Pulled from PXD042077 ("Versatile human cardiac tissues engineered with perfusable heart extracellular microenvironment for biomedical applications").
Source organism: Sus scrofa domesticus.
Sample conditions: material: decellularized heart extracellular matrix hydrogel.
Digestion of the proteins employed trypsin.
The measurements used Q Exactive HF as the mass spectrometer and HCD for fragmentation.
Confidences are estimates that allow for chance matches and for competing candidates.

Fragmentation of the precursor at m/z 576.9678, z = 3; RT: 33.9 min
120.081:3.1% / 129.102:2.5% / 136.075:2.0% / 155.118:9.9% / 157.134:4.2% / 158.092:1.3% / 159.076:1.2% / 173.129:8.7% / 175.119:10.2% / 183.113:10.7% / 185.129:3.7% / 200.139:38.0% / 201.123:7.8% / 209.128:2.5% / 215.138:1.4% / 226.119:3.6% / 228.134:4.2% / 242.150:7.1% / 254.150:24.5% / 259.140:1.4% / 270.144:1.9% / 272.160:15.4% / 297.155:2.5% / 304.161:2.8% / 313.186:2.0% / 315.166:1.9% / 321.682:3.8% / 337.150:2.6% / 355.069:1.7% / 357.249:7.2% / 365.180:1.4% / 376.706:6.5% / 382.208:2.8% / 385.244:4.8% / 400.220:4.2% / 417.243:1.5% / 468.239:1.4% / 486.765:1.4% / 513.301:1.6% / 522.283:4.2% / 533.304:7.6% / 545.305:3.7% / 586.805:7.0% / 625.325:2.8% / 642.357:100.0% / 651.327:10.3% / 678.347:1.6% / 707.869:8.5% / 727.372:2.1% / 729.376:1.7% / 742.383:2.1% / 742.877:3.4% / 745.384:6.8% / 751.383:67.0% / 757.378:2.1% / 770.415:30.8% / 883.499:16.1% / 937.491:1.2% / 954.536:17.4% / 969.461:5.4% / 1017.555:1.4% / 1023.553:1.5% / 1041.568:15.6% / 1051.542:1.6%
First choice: [+57.0215]-GISLEEAARPDVSATR
Reliability: 65%
Other contenders: none of these (confidence 35%)
Assigned peaks:
m/z 158.092: y(1)-NH3
m/z 175.119: y(1)
m/z 200.139: a(2)
m/z 228.134: b(2)
m/z 259.140: y(2)-NH3
m/z 297.155: b(3)-H2O
m/z 315.166: b(3)
m/z 486.765: y(9)++
m/z 522.283: y(10)++
m/z 533.304: y(5)
m/z 586.805: y(11)++
m/z 651.327: y(12)++
m/z 707.869: y(13)++
m/z 727.372: b(14)++
m/z 729.376: a(7)
m/z 742.383: y(14)-H2O++
m/z 742.877: y(14)-NH3++
m/z 745.384: y(7)
m/z 751.383: y(14)++
m/z 757.378: b(7)